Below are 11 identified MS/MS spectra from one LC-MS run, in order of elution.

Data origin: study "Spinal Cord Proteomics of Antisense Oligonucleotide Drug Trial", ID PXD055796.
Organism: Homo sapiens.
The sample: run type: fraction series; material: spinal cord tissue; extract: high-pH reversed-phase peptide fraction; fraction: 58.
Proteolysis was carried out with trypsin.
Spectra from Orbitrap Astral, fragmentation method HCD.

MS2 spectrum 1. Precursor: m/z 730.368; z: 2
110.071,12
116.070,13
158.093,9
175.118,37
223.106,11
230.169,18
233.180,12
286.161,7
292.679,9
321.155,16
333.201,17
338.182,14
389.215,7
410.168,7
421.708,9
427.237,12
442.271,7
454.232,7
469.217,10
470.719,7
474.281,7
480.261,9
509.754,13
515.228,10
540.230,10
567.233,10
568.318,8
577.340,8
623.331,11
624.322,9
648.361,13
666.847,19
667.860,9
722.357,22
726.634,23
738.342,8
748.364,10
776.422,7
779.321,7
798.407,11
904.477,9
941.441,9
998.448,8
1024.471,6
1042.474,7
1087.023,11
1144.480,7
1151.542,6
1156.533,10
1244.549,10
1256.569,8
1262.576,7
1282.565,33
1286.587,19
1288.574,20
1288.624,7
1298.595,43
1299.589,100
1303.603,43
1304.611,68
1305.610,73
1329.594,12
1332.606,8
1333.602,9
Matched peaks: {"y(1)": 175.118, "y(2)": 338.182, "y(7) 2+": 470.719, "b(3)": 648.361, "b(4)": 776.422, "b(5)": 904.477, "y(1)-NH3": 158.093, "y(2)-NH3": 321.155}
Sequence: [+304.2071]-NTQQQMSYR 90%
Stretches of unproven order: N1-T2, M6-S7

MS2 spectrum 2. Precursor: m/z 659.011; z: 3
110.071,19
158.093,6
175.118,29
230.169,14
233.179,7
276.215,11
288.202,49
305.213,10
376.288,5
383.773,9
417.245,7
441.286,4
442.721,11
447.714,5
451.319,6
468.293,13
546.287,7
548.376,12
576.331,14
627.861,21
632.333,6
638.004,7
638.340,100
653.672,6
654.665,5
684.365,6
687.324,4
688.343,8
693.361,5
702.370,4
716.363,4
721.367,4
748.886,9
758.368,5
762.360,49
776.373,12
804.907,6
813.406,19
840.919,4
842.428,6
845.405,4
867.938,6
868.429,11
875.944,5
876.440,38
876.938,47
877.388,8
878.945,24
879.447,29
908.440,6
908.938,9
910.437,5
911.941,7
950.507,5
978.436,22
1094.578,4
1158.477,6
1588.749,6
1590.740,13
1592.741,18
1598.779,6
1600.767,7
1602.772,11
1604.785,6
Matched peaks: {"y(1)": 451.319, "y(2)": 548.376, "y(6)": 950.507, "b(3)": 688.343, "y(10)-NH3 2+": 693.361, "b(5)-H2O 2+": 447.714, "Imm-H": 110.071, "tag ion": 305.213}
Sequence: [+304.2071]-MHDSHLGSEEPK[+304.2071] 90%
Stretches of unproven order: M1-D3, S4-L6, G7-E10

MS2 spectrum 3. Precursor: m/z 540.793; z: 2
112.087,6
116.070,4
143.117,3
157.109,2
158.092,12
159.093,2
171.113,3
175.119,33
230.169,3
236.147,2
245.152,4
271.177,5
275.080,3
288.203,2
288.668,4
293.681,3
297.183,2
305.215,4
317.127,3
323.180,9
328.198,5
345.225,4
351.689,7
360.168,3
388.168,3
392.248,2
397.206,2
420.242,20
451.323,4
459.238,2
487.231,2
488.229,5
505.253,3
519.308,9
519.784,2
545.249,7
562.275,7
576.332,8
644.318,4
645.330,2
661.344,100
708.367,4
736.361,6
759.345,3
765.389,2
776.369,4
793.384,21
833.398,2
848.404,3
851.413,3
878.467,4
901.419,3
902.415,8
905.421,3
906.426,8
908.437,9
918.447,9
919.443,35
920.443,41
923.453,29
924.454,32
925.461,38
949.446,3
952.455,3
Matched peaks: {"y(1)": 175.119, "y(2)": 288.203, "y(3)": 345.225, "y(4)": 505.253, "y(5)": 562.275, "y(6)": 661.344, "b(1)": 420.242, "b(2)": 519.308, "b(3)": 576.332, "b(4)": 736.361, "b(5)": 793.384, "y(1)-H2O": 157.109, "y(1)-NH3": 158.092, "y(2)-NH3": 271.177, "y(3)-NH3": 328.198, "y(4)-NH3": 488.229, "y(5)-NH3": 545.249, "y(6)-NH3": 644.318, "a(1)": 392.248, "a(4)": 708.367, "a(5)": 765.389, "int(GL-CO)": 143.117, "int(GL)": 171.113, "int(GC[+57.0215]G)": 275.080, "int(VGC[+57.0215])": 317.127, "Imm-R-NH3": 112.087, "tag ion": 305.215}
Sequence: [+304.2071]-DVGC[+57.0215]GLR 99%
Stretches of unproven order: none

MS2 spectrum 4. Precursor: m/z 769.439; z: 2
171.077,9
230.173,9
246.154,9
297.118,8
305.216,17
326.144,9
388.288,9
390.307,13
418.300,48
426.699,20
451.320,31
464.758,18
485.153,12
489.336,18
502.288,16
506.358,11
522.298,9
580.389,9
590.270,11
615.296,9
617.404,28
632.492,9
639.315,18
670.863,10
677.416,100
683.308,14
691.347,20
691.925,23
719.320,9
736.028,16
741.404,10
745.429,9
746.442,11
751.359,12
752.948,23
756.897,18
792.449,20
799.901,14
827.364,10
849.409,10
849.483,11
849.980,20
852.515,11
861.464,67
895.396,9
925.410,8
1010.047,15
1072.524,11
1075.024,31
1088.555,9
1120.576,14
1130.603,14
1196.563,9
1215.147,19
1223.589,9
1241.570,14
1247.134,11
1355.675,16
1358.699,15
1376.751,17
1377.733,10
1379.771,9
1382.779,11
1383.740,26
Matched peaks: {"y(1)": 451.320, "y(3)": 677.416, "y(4)": 792.449, "y(7)": 1120.576, "b(1)": 418.300, "b(2)": 489.336, "b(3)": 617.404, "b(4)": 746.442, "b(5)": 861.464, "a(1)": 390.307, "tag ion": 305.216}
Sequence: [+304.2071]-IAQEDPEK[+304.2071] 99%
Stretches of unproven order: P6-E7

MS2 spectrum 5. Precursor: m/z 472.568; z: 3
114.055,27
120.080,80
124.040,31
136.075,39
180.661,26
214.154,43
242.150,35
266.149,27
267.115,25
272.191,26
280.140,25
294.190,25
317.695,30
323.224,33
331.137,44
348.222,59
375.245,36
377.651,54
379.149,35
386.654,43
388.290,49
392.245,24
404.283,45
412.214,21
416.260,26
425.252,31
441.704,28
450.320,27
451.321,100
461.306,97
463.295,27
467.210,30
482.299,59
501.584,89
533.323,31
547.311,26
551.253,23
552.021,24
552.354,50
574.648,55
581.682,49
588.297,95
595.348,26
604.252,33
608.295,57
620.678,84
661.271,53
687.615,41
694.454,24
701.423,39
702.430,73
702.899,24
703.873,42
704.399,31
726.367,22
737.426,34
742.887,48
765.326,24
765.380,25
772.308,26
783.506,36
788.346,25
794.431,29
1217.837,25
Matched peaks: {"b(1)": 404.283, "b(2)": 461.306, "b(4)": 737.426, "b(5)": 794.431, "y(4)-H2O 2+": 267.115, "y(5)-H2O": 604.252, "y(6)-H2O": 661.271, "y(6)-H2O 2+": 331.137, "Imm-F": 120.080}
Sequence: [+304.2071]-VGFEGATC[+57.0215]DR 90%
Stretches of unproven order: F3-E4, A6-R10

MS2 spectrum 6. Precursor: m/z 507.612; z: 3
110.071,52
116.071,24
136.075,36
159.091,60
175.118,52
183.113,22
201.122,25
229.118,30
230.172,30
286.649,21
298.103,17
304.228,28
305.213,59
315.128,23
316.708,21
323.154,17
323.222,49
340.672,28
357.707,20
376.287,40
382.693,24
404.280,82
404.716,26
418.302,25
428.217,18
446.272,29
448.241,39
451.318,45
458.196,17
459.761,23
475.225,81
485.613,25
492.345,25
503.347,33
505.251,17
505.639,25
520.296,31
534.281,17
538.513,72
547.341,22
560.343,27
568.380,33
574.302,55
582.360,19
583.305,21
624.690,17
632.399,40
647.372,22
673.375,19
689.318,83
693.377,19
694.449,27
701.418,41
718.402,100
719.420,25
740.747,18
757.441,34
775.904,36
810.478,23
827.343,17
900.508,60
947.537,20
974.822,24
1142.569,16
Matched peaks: {"y(1)": 175.118, "y(4)": 475.225, "y(5)": 574.302, "y(6)": 689.318, "b(1)": 404.280, "b(2)": 503.347, "b(3)": 632.399, "b(4)": 719.420, "b(6)": 947.537, "y(4)-NH3": 458.196, "b(4)-H2O": 701.418, "a(1)": 376.287, "tag ion": 305.213}
Sequence: [+304.2071]-VVESLDVGQDR 99%
Stretches of unproven order: G8-D10

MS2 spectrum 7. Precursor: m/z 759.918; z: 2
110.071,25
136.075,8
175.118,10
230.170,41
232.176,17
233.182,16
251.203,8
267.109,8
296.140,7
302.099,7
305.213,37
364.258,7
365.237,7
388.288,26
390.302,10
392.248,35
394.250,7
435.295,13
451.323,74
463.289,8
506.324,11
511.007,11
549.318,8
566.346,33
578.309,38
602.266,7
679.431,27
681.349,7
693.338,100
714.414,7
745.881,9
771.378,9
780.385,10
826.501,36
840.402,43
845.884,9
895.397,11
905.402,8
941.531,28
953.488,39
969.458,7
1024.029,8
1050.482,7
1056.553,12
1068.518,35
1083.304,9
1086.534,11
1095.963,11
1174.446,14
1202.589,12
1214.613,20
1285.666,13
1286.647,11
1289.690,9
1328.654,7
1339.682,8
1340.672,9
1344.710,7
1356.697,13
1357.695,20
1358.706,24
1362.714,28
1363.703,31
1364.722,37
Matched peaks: {"y(1)": 451.323, "y(2)": 566.346, "y(3)": 679.431, "y(4)": 826.501, "y(5)": 941.531, "y(6)": 1056.553, "b(1)": 392.248, "b(2)": 463.289, "b(3)": 578.309, "b(4)": 693.338, "b(5)": 840.402, "b(6)": 953.488, "b(7)": 1068.518, "y(2)-NH3": 549.318, "a(1)": 364.258, "a(2)": 435.295, "int(ADD)": 302.099, "tag ion": 305.213}
Sequence: [+304.2071]-SADDFIDK[+304.2071] 99%
Stretches of unproven order: none

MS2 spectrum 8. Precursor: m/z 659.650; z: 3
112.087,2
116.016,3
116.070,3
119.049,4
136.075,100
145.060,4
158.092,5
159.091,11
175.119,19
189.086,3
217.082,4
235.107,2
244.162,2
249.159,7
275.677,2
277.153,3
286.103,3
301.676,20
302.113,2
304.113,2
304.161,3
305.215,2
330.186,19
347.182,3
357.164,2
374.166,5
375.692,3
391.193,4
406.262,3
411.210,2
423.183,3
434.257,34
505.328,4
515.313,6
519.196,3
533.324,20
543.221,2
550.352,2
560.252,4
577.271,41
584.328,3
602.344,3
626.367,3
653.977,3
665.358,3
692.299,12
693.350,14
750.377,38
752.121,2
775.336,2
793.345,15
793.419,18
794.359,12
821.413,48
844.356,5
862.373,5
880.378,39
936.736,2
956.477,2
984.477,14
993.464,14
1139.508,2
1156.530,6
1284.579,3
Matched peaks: {"y(1)": 175.119, "y(2)": 304.161, "y(3)": 391.193, "y(4)": 577.271, "y(5)": 692.299, "y(6)": 793.345, "y(7)": 880.378, "y(8)": 993.464, "y(9)": 1156.530, "y(11)": 1284.579, "b(1)": 434.257, "b(2)": 533.324, "b(3)": 693.350, "b(4)": 750.377, "b(5)": 821.413, "b(6)": 984.477, "y(1)-NH3": 158.092, "y(3)-NH3": 374.166, "y(6)-H2O": 775.336, "y(7)-H2O": 862.373, "y(9)-NH3": 1139.508, "b(2)-H2O": 515.313, "a(1)": 406.262, "a(2)": 505.328, "a(3)": 665.358, "a(5)": 793.419, "a(6)": 956.477, "p-NH3 3+": 653.977, "int(ST)": 189.086, "int(TD)": 217.082, "int(AY)": 235.107, "int(YL-CO)": 249.159, "int(YL)": 277.153, "int(STD-H2O)": 286.103, "int(DW)": 302.113, "int(STD)": 304.113, "Imm-R-NH3": 112.087, "Imm-Y": 136.075, "Imm-W": 159.091, "tag ion": 305.215}
Sequence: [+304.2071]-EVC[+57.0215]GAYLSTDWSER 99%
Stretches of unproven order: none

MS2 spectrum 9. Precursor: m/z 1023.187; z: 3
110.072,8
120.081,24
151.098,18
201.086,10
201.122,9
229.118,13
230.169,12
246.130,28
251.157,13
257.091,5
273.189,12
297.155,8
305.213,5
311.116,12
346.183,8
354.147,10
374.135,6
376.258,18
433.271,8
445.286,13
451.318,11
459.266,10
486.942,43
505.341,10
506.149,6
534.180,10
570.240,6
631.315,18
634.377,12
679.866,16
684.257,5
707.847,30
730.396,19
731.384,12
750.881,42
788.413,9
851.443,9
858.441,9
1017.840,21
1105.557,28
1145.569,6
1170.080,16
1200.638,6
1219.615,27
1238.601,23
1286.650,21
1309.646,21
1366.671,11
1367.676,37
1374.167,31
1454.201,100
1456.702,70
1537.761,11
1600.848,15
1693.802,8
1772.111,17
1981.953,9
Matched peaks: {"y(3)": 346.183, "y(4)": 459.266, "y(6)": 631.315, "y(7)": 730.396, "y(9)": 858.441, "y(12)": 1219.615, "y(13)": 1366.671, "b(1)": 376.258, "b(10) 2+": 679.866, "b(13) 2+": 851.443, "b(17) 2+": 1105.557, "b(21)-H2O 2+": 1238.601, "Imm-F": 120.081, "tag ion": 305.213}
Sequence: [+304.2071]-AQALDRDGNLVEDFVFDAGVGDIGNR 90%
Stretches of unproven order: Q2-L10, V11-D13, V15-D17, A18-G19, G21-D22, G24-R26

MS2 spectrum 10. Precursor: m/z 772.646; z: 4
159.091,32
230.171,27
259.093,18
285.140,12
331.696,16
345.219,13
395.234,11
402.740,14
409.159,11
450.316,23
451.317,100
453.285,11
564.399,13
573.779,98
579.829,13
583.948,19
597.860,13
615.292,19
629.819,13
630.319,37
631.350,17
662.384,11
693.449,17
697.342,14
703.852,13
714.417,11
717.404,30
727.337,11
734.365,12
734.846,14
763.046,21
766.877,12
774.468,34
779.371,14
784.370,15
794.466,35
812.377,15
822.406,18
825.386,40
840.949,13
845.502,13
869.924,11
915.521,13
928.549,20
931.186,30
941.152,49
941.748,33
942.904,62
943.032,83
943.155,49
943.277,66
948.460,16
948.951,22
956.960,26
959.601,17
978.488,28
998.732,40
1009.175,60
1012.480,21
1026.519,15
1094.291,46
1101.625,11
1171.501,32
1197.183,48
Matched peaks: {"y(1)": 451.317, "y(2)": 564.399, "y(3)": 693.449, "b(7) 2+": 573.779, "b(8) 2+": 630.319, "b(9) 2+": 703.852, "b(13) 2+": 948.460, "b(14) 2+": 1012.480, "y(4)-H2O 2+": 402.740, "b(11)-H2O 2+": 825.386}
Sequence: [+304.2071]-FQQDDAHIFC[+57.0215]TVEQIEEEIK[+304.2071] 90%
Stretches of unproven order: F1-H7, C10-E13, I15-E17

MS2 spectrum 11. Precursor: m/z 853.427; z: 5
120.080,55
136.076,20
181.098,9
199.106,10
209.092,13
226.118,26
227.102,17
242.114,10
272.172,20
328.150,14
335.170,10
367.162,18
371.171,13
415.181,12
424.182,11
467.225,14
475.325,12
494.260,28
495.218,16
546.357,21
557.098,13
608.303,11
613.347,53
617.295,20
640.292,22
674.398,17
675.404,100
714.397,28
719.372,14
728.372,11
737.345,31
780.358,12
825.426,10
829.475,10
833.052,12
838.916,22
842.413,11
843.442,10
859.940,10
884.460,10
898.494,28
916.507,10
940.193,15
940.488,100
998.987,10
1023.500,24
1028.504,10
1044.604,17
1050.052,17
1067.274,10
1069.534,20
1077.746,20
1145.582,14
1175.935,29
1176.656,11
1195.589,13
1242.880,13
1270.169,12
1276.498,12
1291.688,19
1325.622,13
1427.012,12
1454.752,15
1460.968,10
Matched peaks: {"y(2)": 272.172, "y(5)": 613.347, "y(6)": 714.397, "y(7)": 843.442, "y(8)": 940.488, "y(9)": 1069.534, "y(16) 2+": 838.916, "b(2)": 475.325, "b(3)": 546.357, "b(4)": 675.404, "b(6)": 829.475, "b(7)": 916.507, "b(9)": 1176.656, "b(10)": 1291.688, "b(11)": 1454.752, "y(7)-H2O": 825.426, "y(20)-NH3 2+": 1028.504, "b(7)-H2O": 898.494, "int(TP-H2O)": 181.098, "int(TP)": 199.106, "int(EP-H2O)": 209.092, "int(PQ)": 226.118, "int(EP)": 227.102, "int(PGS)": 242.114, "int(TEP)": 328.150, "int(PPGD)": 367.162, "int(PSTE)": 415.181, "int(PPGDG)": 424.182, "int(PGPEL)": 494.260, "int(PPGDGA)": 495.218, "int(PGSFLD)": 617.295, "int(PSTEPQ)": 640.292, "Imm-F": 120.080, "Imm-Y": 136.076}
Sequence: [+304.2071]-GLAEPGSFLDYPSTEPQPGPELPPGDGALEPETPMLPR 90%
Stretches of unproven order: G1-L2, P5-G6, F8-L9, P12-L22, P23-L29, P34-L36, P37-R38